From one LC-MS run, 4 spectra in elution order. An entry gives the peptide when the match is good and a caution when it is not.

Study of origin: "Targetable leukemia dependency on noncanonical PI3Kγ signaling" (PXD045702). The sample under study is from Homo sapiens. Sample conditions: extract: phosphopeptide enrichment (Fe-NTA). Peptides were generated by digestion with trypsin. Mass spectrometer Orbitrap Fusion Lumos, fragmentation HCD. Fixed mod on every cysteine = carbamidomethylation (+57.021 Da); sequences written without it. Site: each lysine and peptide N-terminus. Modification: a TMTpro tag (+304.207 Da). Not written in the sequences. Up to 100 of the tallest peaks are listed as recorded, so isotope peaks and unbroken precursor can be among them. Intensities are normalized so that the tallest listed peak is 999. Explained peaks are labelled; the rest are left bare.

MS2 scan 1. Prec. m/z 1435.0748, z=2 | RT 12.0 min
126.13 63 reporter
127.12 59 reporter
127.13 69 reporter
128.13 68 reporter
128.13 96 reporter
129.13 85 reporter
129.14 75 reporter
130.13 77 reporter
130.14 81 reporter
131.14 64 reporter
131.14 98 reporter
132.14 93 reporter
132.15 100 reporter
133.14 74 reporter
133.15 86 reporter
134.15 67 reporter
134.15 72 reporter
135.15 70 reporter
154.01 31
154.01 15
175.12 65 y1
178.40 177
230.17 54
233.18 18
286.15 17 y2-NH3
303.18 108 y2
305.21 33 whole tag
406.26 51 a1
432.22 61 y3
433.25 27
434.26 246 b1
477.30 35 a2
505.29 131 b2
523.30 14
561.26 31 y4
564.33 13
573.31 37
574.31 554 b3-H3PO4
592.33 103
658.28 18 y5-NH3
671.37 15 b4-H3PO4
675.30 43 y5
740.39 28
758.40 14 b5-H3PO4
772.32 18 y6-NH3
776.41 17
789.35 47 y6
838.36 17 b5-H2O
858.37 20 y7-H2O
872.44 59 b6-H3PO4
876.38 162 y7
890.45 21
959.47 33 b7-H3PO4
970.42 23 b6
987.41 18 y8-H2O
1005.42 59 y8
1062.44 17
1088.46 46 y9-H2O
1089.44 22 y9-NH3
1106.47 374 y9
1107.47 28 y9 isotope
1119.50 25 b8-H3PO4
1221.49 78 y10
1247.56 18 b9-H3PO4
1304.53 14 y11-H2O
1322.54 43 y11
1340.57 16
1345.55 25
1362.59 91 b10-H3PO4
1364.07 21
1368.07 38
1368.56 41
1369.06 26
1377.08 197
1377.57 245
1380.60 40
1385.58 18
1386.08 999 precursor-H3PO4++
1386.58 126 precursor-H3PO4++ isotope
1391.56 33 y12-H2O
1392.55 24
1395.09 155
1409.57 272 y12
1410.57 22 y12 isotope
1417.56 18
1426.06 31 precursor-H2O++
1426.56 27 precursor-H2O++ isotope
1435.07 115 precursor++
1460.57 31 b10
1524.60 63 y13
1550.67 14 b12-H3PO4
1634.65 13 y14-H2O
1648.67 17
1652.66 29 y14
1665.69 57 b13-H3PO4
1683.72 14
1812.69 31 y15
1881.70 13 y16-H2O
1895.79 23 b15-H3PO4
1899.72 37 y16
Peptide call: EAS(+79.97)PSNSCQDSTDTESNNEEQR, 70%; else EASPSNS(+79.97)CQDSTDTESNNEEQR, 15%; else EASPS(+79.97)NSCQDSTDTESNNEEQR, 10%
Protein's organism: Homo sapiens

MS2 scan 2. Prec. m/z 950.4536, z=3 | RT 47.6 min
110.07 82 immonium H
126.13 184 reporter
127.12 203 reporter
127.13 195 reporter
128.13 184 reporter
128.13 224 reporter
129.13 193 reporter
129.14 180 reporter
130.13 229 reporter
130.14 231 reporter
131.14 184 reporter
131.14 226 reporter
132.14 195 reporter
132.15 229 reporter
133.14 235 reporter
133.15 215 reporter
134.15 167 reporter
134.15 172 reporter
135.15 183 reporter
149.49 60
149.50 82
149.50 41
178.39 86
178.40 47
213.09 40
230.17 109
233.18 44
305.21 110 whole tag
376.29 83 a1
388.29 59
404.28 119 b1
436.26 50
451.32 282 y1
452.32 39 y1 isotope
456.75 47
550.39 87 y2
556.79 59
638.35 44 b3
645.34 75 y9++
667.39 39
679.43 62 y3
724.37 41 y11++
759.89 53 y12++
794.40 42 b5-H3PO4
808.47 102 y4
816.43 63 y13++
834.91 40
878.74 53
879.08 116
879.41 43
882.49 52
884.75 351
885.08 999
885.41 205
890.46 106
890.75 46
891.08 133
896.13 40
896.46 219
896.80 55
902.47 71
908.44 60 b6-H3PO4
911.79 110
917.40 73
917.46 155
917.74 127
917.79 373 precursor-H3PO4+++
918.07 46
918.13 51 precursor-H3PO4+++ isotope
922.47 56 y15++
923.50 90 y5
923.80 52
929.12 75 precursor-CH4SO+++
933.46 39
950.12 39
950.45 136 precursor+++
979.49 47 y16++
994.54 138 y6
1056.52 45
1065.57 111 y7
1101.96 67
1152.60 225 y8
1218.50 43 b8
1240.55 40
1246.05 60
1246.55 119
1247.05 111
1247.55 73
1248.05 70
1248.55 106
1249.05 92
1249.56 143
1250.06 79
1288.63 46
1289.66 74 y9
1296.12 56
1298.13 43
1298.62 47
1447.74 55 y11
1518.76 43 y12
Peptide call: VM(+15.99)SSS(+79.97)NPDLAGTHSAADEEVK, 60%; else VM(+15.99)SS(+79.97)SNPDLAGTHSAADEEVK, 35%
Protein's organism: Homo sapiens

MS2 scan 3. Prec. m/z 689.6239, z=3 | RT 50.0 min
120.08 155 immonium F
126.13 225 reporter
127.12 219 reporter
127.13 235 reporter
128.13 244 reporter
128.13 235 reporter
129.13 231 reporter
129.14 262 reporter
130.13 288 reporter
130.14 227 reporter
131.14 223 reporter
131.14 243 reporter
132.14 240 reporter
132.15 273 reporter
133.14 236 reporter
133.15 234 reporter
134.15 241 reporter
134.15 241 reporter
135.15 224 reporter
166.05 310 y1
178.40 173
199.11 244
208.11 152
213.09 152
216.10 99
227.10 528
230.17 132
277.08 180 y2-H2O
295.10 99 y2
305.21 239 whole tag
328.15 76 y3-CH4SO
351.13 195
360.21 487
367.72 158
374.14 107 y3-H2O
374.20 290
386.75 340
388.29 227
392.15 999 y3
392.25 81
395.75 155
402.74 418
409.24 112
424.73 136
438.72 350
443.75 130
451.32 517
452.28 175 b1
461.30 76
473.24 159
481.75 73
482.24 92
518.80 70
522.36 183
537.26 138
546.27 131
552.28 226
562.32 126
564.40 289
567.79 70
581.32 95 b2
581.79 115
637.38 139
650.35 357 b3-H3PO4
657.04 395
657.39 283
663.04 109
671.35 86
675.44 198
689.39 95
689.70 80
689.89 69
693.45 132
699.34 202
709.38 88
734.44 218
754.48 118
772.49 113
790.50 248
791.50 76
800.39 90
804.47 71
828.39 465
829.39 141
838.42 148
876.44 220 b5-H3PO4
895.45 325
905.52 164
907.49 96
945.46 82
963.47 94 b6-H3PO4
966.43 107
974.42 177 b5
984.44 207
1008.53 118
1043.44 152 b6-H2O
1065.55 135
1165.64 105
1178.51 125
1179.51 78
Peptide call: FES(+79.97)PESQASAEQPEM(+15.99), 99%
Elemental formula: C77[13C]7H129N18[15N]2O36PS | Protein's organism: Homo sapiens

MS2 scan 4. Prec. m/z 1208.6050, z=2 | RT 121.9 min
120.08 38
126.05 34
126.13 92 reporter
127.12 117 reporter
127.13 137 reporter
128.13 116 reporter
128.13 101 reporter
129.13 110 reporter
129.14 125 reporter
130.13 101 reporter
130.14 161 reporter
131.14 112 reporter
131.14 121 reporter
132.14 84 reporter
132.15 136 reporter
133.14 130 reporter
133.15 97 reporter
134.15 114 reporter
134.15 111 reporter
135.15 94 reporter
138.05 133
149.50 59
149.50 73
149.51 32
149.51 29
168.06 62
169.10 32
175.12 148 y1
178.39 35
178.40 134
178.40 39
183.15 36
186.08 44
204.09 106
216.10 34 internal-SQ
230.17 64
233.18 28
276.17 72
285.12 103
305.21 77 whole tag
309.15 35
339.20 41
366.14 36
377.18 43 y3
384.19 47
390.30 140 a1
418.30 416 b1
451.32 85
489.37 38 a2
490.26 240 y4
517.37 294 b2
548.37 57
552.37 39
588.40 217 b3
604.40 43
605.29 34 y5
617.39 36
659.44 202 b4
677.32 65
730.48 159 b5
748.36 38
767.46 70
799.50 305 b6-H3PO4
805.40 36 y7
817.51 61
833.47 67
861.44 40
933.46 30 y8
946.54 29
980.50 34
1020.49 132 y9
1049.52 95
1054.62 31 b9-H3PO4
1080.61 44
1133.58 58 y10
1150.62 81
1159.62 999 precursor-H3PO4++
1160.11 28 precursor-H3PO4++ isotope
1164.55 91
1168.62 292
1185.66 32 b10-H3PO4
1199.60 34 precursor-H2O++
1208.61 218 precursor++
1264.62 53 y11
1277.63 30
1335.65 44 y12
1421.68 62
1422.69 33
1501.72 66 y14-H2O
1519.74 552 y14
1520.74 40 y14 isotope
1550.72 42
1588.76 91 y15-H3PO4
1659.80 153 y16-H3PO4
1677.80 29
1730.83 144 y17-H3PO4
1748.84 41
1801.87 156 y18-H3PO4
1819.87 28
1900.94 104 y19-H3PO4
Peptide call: LVAAAS(+79.97)PSAMLSQSLDLSDR, 85%; else LVAAASPS(+79.97)AMLSQSLDLSDR, 15%
Elemental formula: C93[13C]7H172N25[15N]2O37PS | Protein's organism: Homo sapiens